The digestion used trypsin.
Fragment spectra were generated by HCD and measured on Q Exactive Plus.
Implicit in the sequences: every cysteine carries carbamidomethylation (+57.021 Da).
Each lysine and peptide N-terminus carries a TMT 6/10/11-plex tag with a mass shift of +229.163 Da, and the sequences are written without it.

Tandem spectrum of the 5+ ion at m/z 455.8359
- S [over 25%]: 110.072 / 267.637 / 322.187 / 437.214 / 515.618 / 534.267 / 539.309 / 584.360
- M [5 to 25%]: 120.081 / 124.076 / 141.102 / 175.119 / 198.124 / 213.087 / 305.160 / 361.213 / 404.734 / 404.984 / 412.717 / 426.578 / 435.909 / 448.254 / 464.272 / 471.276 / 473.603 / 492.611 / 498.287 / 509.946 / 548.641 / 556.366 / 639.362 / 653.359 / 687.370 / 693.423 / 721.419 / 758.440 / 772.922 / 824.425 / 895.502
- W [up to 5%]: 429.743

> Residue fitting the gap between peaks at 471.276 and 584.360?
Taking the difference yields 113.084, in agreement with leucine or isoleucine (L/I), residue mass 113.084.

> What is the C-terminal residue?
Arginine [R].

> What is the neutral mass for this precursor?
2274.143 Da [(m/z − 1.00728) × 5].

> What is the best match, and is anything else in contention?
GPSLHHGRPHLGS[Phospho]VPDFR 0.99

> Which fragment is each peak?
175.119 is y1, 322.187 is y2, 437.214 is y3, 534.267 is y4, 267.637 is y4²⁺, 471.276 is b3, 584.360 is b4, 721.419 is b5, 361.213 is b5²⁺, 429.743 is b6²⁺, 653.359 is b10²⁺, 435.909 is b10³⁺, 473.603 is b11³⁺, 492.611 is b12³⁺, 305.160 is y2-NH3, 772.922 is b13-H3PO4²⁺, 556.366 is a4, 693.423 is a5, 213.087 is int. PD, 110.072 is H immonium, 120.081 is F immonium

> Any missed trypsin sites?
None were missed.